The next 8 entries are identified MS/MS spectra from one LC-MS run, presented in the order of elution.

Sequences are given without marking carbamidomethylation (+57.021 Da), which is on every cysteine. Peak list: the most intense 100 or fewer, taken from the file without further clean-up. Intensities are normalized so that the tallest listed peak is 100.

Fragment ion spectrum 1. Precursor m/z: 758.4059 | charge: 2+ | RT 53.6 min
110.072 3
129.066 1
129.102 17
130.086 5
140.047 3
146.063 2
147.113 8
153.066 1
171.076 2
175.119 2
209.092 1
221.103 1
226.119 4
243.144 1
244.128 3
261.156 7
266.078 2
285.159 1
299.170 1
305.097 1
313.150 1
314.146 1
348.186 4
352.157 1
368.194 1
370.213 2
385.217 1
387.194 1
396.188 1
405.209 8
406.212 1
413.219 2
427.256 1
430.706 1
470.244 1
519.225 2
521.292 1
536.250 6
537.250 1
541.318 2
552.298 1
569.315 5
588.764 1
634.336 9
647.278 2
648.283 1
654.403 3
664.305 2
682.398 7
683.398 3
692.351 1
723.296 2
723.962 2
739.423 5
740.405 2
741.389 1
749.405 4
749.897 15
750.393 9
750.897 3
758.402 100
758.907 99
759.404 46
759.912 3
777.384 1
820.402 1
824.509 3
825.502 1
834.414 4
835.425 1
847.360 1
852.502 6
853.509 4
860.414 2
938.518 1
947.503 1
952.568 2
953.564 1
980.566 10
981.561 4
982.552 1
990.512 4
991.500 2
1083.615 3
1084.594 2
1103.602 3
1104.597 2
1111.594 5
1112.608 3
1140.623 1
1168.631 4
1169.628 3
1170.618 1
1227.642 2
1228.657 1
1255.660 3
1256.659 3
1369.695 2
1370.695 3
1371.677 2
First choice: RAGQGVIGLQMGSNK [99%]
Modified residues: none
Mass error: -1.0 ppm
Measured neutral mass: 1514.797 Da
Fragment annotation: 147.113 (y1 +K); 261.156 (y2 +N); 348.186 (y3 +S); 405.209 (y4 +G); 536.250 (y5 +M); 664.305 (y6 +Q); 777.384 (y7 +L); 834.414 (y8 +G); 947.503 (y9 +I); 1103.602 (y11 +GV); 552.298 (y11^2+); 413.219 (b4); 470.244 (b5 +G); 569.315 (b6 +V); 682.398 (b7 +I); 739.423 (b8 +G); 370.213 (b8^2+); 852.502 (b9 +L); 980.566 (b10 +Q); 1111.594 (b11 +M); 1168.631 (b12 +G); 1255.660 (b13 +S); 1369.695 (b14 +N); 129.102 (y1-18); 130.086 (y1-17); 243.144 (y2-18); 244.128 (y2-17); 387.194 (y4-18); 519.225 (y5-17); 647.278 (y6-17); 541.318 (a6); 654.403 (a7); 824.509 (a9); 952.568 (a10); 1083.615 (a11); 1140.623 (a12); 749.405 (parent-18^2+); 749.897 (parent-17^2+); 758.402 (parent^2+); 129.066 (AG internal); 299.170 (GLQ internal); 314.146 (AGQG internal); 406.212 (y4 iso1); 537.250 (y5 iso1); 648.283 (y6-17 iso1); 683.398 (b7 iso1); 750.393 (parent-17^2+ iso1); 750.897 (parent-17^2+ iso2); 758.907 (parent^2+ iso1); 759.404 (parent^2+ iso2); 759.912 (parent^2+ iso3); 835.425 (y8 iso1); 853.509 (b9 iso1); 953.564 (a10 iso1); 981.561 (b10 iso1); 1104.597 (y11 iso1); 1169.628 (b12 iso1); 1256.659 (b13 iso1); 1370.695 (b14 iso1)

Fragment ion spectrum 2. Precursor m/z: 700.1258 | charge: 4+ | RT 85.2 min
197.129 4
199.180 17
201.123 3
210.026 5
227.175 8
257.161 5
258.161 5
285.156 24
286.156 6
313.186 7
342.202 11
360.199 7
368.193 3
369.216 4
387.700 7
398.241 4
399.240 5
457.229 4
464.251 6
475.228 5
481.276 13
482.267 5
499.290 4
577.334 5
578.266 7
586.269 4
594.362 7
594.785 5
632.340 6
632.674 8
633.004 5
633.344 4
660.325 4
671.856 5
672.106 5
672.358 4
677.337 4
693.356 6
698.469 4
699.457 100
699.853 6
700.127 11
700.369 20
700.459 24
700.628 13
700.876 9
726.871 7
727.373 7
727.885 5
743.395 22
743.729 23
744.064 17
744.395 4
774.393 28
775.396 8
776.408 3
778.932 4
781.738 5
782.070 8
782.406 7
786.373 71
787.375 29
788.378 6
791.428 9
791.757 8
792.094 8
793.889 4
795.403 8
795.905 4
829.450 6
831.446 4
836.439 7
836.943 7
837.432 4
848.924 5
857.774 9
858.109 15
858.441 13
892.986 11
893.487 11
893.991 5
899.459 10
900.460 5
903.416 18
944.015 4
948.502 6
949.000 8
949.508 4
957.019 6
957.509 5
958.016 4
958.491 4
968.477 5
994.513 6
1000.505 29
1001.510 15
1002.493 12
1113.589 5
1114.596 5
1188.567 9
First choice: ILDLDPSKVNIHGGAVSIGHPVGMSGAR [99%]
Modified residues: none
Mass error: +1.3 ppm
Measured neutral mass: 2796.474 Da
Fragment annotation: 578.266 (y6); 677.337 (y7 +V); 774.393 (y8 +P); 387.700 (y8^2+); 968.477 (y10 +GH); 726.871 (y16^2+); 795.403 (y17^2+ +H); 958.491 (y20^2+ +VNI); 743.395 (y23^3+ +PSK); 781.738 (y24^3+ +D); 857.774 (y26^3+ +DL); 671.856 (y27^4+ +L); 227.175 (b2 +IL); 342.202 (b3 +D); 944.015 (b19^2+); 199.180 (a2); 700.127 (parent^4+); 285.156 (GGAV internal); 313.186 (PSK internal); 457.229 (LDLD internal); 286.156 (GGAV internal iso1); 672.106 (y27^4+ iso1); 672.358 (y27^4+ iso2); 727.373 (y16^2+ iso1); 743.729 (y23^3+ iso1); 744.064 (y23^3+ iso2); 744.395 (y23^3+ iso3); 775.396 (y8 iso1); 782.070 (y24^3+ iso1); 782.406 (y24^3+ iso2); 795.905 (y17^2+ iso1); 858.109 (y26^3+ iso1); 858.441 (y26^3+ iso2)

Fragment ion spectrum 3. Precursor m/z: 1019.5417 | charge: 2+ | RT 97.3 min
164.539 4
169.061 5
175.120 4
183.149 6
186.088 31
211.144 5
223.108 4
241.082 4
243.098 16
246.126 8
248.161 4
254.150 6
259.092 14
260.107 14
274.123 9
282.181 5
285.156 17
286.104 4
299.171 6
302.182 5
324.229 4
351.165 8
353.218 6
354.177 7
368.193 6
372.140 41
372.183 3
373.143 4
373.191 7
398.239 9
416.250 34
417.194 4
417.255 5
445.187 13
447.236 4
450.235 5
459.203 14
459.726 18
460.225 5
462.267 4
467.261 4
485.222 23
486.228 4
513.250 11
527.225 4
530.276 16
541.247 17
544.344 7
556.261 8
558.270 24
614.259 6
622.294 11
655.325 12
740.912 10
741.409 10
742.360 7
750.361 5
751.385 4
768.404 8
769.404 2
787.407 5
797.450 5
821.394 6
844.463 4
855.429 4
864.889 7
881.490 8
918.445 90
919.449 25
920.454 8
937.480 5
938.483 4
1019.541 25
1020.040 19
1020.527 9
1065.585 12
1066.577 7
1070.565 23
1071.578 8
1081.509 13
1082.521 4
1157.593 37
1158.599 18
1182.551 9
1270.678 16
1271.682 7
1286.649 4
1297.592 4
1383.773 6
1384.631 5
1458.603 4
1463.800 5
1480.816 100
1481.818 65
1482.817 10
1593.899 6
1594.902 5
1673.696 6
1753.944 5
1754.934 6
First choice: GQVCLPIISPENWKPATK [99%]
Modified residues: only the fixed ones
Mass error: -1.4 ppm
Measured neutral mass: 2037.069 Da
Fragment annotation: 248.161 (y2 +TK); 416.250 (y4 +PA); 544.344 (y5 +K); 844.463 (y7 +NW); 1070.565 (y9 +PE); 1157.593 (y10 +S); 1270.678 (y11 +I); 1383.773 (y12 +I); 1480.816 (y13 +P); 740.912 (y13^2+); 1593.899 (y14 +L); 797.450 (y14^2+); 1753.944 (y15 +C); 186.088 (b2 +GQ); 285.156 (b3 +V); 445.187 (b4 +C); 558.270 (b5 +L); 655.325 (b6 +P); 768.404 (b7 +I); 881.490 (b8 +I); 1065.585 (b10 +SP); 398.239 (y4-18); 1463.800 (y13-17); 169.061 (b2-17); 541.247 (b5-17); 751.385 (b7-17); 937.480 (b17-18^2+); 417.194 (a4); 530.276 (a5); 1019.541 (parent^2+); 183.149 (LP-28 internal); 211.144 (LP internal); 246.126 (CL-28 internal); 260.107 (VC internal); 274.123 (CL internal); 324.229 (LPI internal); 373.191 (VCL internal); 527.225 (PENW internal); 417.255 (y4 iso1); 741.409 (y13^2+ iso1); 769.404 (b7 iso1); 1020.040 (parent^2+ iso1); 1158.599 (y10 iso1); 1271.682 (y11 iso1); 1481.818 (y13 iso1); 1482.817 (y13 iso2); 1594.902 (y14 iso1); 1754.934 (y15 iso1)

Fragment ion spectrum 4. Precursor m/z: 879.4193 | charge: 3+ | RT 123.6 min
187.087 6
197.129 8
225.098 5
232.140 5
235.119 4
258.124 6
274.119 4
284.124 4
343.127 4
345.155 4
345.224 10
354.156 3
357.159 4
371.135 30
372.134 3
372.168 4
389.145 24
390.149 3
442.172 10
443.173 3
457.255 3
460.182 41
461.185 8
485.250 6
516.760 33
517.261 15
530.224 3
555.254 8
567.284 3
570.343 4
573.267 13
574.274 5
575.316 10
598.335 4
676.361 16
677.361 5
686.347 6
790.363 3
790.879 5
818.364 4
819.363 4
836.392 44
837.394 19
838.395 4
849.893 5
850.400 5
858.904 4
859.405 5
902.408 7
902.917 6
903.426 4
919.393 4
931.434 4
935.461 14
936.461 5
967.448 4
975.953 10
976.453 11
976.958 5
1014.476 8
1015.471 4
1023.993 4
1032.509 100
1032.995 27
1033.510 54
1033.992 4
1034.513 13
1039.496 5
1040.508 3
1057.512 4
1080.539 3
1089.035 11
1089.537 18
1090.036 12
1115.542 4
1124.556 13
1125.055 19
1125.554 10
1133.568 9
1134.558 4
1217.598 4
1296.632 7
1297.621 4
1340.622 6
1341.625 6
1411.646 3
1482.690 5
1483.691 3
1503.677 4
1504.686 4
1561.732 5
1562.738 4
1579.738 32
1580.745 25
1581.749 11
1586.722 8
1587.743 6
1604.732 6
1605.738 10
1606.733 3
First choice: DSWAILFSHPADYTPVCTTELGR [99%]
Modified residues: only the fixed ones
Mass error: -0.6 ppm
Measured neutral mass: 2635.236 Da
Fragment annotation: 232.140 (y2 +GR); 345.224 (y3 +L); 575.316 (y5 +TE); 676.361 (y6 +T); 836.392 (y7 +C); 935.461 (y8 +V); 1032.509 (y9 +P); 516.760 (y9^2+); 1133.568 (y10 +T); 567.284 (y10^2+); 1296.632 (y11 +Y); 1411.646 (y12 +D); 1482.690 (y13 +A); 1579.738 (y14 +P); 858.904 (y15^2+ +H); 975.953 (y17^2+ +FS); 1089.035 (y19^2+ +IL); 1124.556 (y20^2+ +A); 1217.598 (y21^2+ +W); 389.145 (b3 +DSW); 460.182 (b4 +A); 573.267 (b5 +I); 686.347 (b6 +L); 1057.512 (b9 +FSH); 1340.622 (b12 +PAD); 1503.677 (b13 +Y); 1604.732 (b14 +T); 819.363 (y7-17); 1115.542 (y10-18); 1561.732 (y14-18); 849.893 (y15-18^2+); 967.448 (y17-17^2+); 371.135 (b3-18); 442.172 (b4-18); 555.254 (b5-18); 1039.496 (b9-18); 1586.722 (b14-18); 197.129 (PV internal); 225.098 (SH internal); 235.119 (HP internal); 258.124 (WA internal); 274.119 (SW internal); 284.124 (PAD internal); 345.155 (SWA internal); 354.156 (FSH-18 internal); 357.159 (PVC internal); 372.168 (FSH internal); 485.250 (LFSH internal); 390.149 (b3 iso1); 443.173 (b4-18 iso1); 461.185 (b4 iso1); 517.261 (y9^2+ iso1); 574.274 (b5 iso1); 677.361 (y6 iso1); 837.394 (y7 iso1); 838.395 (y7 iso2); 850.400 (y15-18^2+ iso1); 859.405 (y15^2+ iso1); 936.461 (y8 iso1); 976.453 (y17^2+ iso1); 976.958 (y17^2+ iso2); 1033.510 (y9 iso1); 1034.513 (y9 iso2); 1089.537 (y19^2+ iso1); 1090.036 (y19^2+ iso2); 1125.055 (y20^2+ iso1); 1125.554 (y20^2+ iso2); 1341.625 (b12 iso1); 1483.691 (y13 iso1); 1504.686 (b13 iso1); 1562.738 (y14-18 iso1); 1580.745 (y14 iso1); 1581.749 (y14 iso2); 1605.738 (b14 iso1); 1606.733 (b14 iso2)

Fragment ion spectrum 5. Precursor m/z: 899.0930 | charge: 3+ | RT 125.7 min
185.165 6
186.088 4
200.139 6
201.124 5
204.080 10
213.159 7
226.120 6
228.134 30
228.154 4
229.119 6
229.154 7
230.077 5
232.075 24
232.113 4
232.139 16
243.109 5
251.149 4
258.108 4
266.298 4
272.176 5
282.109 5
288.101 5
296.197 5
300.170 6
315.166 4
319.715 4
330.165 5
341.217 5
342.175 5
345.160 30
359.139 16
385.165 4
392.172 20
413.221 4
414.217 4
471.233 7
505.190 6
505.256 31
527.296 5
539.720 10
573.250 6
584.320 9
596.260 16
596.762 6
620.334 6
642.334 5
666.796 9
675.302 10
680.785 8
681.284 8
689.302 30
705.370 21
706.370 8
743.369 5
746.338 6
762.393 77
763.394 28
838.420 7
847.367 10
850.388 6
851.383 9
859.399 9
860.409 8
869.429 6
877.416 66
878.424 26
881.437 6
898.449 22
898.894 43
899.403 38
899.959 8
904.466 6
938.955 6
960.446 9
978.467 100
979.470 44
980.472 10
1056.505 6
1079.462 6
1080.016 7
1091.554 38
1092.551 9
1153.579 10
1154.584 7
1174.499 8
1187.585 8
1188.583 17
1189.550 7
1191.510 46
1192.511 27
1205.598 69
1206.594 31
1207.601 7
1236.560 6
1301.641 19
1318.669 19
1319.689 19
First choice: CALCDKTDNLWLNLTDGSILCGR [99%]
Modified residues: only the fixed ones
Mass error: +0.3 ppm
Measured neutral mass: 2694.257 Da
Fragment annotation: 232.139 (y2 +GR); 392.172 (y3 +C); 505.256 (y4 +L); 705.370 (y6 +SI); 762.393 (y7 +G); 877.416 (y8 +D); 978.467 (y9 +T); 1091.554 (y10 +L); 1205.598 (y11 +N); 1318.669 (y12 +L); 232.075 (b2 +CA); 345.160 (b3 +L); 505.190 (b4 +C); 539.720 (b9^2+); 1191.510 (b10 +L); 596.260 (b10^2+); 689.302 (b11^2+ +W); 859.399 (b14^2+ +LNL); 960.446 (y9-18); 1187.585 (y11-18); 1188.583 (y11-17); 1301.641 (y12-17); 1174.499 (b10-17); 680.785 (b11-17^2+); 204.080 (a2); 200.139 (NL-28 internal); 201.124 (SI internal); 228.134 (NL internal); 230.077 (DN internal); 272.176 (LW-28 internal); 300.170 (LW internal); 330.165 (LTD internal); 341.217 (LNL internal); 414.217 (NLW internal); 527.296 (NLWL internal); 596.762 (b10^2+ iso1); 681.284 (b11-17^2+ iso1); 706.370 (y6 iso1); 763.394 (y7 iso1); 878.424 (y8 iso1); 979.470 (y9 iso1); 980.472 (y9 iso2); 1092.551 (y10 iso1); 1192.511 (b10 iso1); 1206.594 (y11 iso1); 1207.601 (y11 iso2)

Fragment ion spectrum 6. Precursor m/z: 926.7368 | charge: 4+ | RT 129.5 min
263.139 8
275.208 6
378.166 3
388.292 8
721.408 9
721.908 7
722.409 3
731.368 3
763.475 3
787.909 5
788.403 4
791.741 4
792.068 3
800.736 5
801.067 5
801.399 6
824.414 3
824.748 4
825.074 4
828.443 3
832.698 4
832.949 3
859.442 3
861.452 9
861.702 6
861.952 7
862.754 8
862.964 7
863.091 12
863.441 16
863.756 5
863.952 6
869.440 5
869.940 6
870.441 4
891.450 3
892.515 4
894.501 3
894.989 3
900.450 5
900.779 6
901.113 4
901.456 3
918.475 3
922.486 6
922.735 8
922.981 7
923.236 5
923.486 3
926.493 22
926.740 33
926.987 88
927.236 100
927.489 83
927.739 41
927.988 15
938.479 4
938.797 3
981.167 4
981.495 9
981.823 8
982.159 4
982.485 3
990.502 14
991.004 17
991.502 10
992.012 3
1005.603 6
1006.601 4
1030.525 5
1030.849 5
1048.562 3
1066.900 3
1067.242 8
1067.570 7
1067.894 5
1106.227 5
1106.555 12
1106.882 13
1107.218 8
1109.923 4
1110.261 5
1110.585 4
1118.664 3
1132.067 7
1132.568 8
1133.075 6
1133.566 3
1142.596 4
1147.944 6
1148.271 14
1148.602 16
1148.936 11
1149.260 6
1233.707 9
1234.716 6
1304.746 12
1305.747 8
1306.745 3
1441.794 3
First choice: YVDQGGNKRPGAFAIYLEPWHADILEFLDLKK [99%]
Modified residues: none
Mass error: -0.5 ppm
Measured neutral mass: 3702.918 Da
Fragment annotation: 275.208 (y2 +KK); 388.292 (y3 +L); 763.475 (y6 +FLD); 892.515 (y7 +E); 1005.603 (y8 +L); 1233.707 (y10 +DI); 1304.746 (y11 +A); 1441.794 (y12 +H); 721.408 (y12^2+); 862.964 (y14^2+ +PW); 1147.944 (y30^3+); 263.139 (b2 +YV); 378.166 (b3 +D); 731.368 (b14^2+); 787.909 (b15^2+ +I); 869.440 (b16^2+ +Y); 990.502 (b18^2+ +LE); 1132.067 (b20^2+ +PW); 800.736 (b21^3+ +H); 824.414 (b22^3+ +A); 862.754 (b23^3+ +D); 900.450 (b24^3+ +I); 981.167 (b26^3+ +LE); 1106.227 (b29^3+ +FLD); 918.475 (y15-18^2+); 981.495 (b18-18^2+); 1030.525 (b19-17^2+); 922.486 (parent-17^4+); 926.740 (parent^4+); 721.908 (y12^2+ iso1); 722.409 (y12^2+ iso2); 801.067 (b21^3+ iso1); 801.399 (b21^3+ iso2); 824.748 (b22^3+ iso1); 863.091 (b23^3+ iso1); 869.940 (b16^2+ iso1); 870.441 (b16^2+ iso2); 900.779 (b24^3+ iso1); 901.113 (b24^3+ iso2); 901.456 (b24^3+ iso3); 922.735 (parent-17^4+ iso1); 922.981 (parent-17^4+ iso2); 923.236 (parent-17^4+ iso3); 926.987 (parent^4+ iso1); 927.236 (parent^4+ iso2); 927.489 (parent^4+ iso3); 991.004 (b18^2+ iso1); 991.502 (b18^2+ iso2); 992.012 (b18^2+ iso3); 1006.601 (y8 iso1); 1106.555 (b29^3+ iso1); 1106.882 (b29^3+ iso2); 1107.218 (b29^3+ iso3); 1132.568 (b20^2+ iso1); 1133.075 (b20^2+ iso2); 1148.271 (y30^3+ iso1); 1148.602 (y30^3+ iso2); 1148.936 (y30^3+ iso3); 1234.716 (y10 iso1); 1305.747 (y11 iso1); 1306.745 (y11 iso2)

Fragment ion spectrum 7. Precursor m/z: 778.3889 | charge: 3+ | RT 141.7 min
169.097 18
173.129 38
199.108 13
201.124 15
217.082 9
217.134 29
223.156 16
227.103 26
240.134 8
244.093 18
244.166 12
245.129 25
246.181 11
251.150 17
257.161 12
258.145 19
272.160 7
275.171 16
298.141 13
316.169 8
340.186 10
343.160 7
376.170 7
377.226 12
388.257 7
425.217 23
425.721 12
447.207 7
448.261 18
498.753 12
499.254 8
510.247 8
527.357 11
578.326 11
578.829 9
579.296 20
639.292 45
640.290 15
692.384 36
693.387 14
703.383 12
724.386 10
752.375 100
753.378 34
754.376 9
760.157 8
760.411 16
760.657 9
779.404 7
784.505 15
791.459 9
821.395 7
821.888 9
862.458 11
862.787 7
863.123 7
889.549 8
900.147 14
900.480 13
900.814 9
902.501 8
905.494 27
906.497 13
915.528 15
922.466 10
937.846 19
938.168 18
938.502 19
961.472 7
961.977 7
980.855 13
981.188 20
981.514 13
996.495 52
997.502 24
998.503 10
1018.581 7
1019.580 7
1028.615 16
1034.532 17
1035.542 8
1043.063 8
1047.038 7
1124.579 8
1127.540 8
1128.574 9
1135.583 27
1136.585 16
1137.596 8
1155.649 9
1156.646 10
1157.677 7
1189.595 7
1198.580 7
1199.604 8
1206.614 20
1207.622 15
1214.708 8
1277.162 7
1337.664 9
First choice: HIMQELPFMATENVIMAMVK [99%]
Modified residues: none
Mass error: -0.1 ppm
Measured neutral mass: 2332.145 Da
Fragment annotation: 246.181 (y2 +VK); 377.226 (y3 +M); 448.261 (y4 +A); 579.296 (y5 +M); 692.384 (y6 +I); 791.459 (y7 +V); 905.494 (y8 +N); 1034.532 (y9 +E); 1135.583 (y10 +T); 1206.614 (y11 +A); 1337.664 (y12 +M); 251.150 (b2 +HI); 510.247 (b4 +MQ); 639.292 (b5 +E); 752.375 (b6 +L); 425.217 (b7^2+ +P); 996.495 (b8 +F); 498.753 (b8^2+); 1127.540 (b9 +M); 1198.580 (b10 +A); 821.395 (b14^2+); 1189.595 (y11-17); 223.156 (a2); 724.386 (a6); 217.134 (PF-28 internal); 244.093 (EN internal); 245.129 (PF internal); 316.169 (IMA internal); 340.186 (ELP internal); 343.160 (ENV internal); 376.170 (PFM internal); 447.207 (PFMA internal); 425.721 (b7^2+ iso1); 499.254 (b8^2+ iso1); 640.290 (b5 iso1); 693.387 (y6 iso1); 753.378 (b6 iso1); 754.376 (b6 iso2); 906.497 (y8 iso1); 997.502 (b8 iso1); 998.503 (b8 iso2); 1035.542 (y9 iso1); 1136.585 (y10 iso1); 1137.596 (y10 iso2); 1207.622 (y11 iso1)
Another precursor seems to contribute: SALASVIMGLSPLLGK (2+, m/z 778.96): 272.160 (b3); 527.357 (y5); 915.528 (y9); 1028.615 (y10)

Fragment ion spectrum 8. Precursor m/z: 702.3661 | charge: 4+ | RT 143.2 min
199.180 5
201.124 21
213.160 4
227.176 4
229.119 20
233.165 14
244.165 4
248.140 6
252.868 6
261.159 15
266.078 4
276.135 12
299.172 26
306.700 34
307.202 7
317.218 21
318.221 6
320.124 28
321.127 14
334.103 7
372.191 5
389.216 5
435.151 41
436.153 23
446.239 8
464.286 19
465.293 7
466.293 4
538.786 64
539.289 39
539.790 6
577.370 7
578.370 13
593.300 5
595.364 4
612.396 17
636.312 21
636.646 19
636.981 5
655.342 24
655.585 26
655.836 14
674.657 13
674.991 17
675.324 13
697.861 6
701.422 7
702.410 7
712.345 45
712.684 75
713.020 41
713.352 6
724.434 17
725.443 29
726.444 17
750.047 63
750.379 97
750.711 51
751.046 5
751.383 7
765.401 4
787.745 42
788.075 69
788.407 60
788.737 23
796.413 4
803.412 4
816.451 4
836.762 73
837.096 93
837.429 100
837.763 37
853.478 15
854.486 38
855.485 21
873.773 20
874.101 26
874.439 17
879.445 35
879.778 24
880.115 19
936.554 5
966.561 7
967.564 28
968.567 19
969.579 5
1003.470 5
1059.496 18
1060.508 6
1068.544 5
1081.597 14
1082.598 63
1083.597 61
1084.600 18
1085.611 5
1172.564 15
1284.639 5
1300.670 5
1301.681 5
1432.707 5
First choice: GLQFLILDEADRMLDMGFEPAIRR [90%]
Modified residues: none
Mass error: +1.7 ppm
Measured neutral mass: 2805.435 Da
Fragment annotation: 612.396 (y5); 306.700 (y5^2+); 538.786 (y9^2+); 796.413 (y13^2+); 593.300 (y15^3+ +AD); 636.312 (y16^3+ +E); 674.657 (y17^3+ +D); 712.345 (y18^3+ +L); 750.047 (y19^3+ +I); 787.745 (y20^3+ +L); 836.762 (y21^3+ +F); 879.445 (y22^3+ +Q); 299.172 (b3 +GLQ); 446.239 (b4 +F); 595.364 (y5-17); 1082.598 (b10-18); 697.861 (parent-18^4+); 389.216 (LQF internal); 307.202 (y5^2+ iso1); 539.289 (y9^2+ iso1); 539.790 (y9^2+ iso2); 636.646 (y16^3+ iso1); 636.981 (y16^3+ iso2); 674.991 (y17^3+ iso1); 675.324 (y17^3+ iso2); 712.684 (y18^3+ iso1); 713.020 (y18^3+ iso2); 713.352 (y18^3+ iso3); 750.379 (y19^3+ iso1); 750.711 (y19^3+ iso2); 751.046 (y19^3+ iso3); 788.075 (y20^3+ iso1); 788.407 (y20^3+ iso2); 788.737 (y20^3+ iso3); 837.096 (y21^3+ iso1); 837.429 (y21^3+ iso2); 837.763 (y21^3+ iso3); 879.778 (y22^3+ iso1); 880.115 (y22^3+ iso2); 1083.597 (b10-18 iso1); 1084.600 (b10-18 iso2); 1085.611 (b10-18 iso3)

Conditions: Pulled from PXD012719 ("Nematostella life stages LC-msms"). Taxonomy: Nematostella vectensis. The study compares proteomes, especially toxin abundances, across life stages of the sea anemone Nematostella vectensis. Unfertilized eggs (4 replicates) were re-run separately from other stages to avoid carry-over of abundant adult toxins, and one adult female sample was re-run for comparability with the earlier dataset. Cleavage enzyme: trypsin. Spectra from Q Exactive, fragmentation method HCD.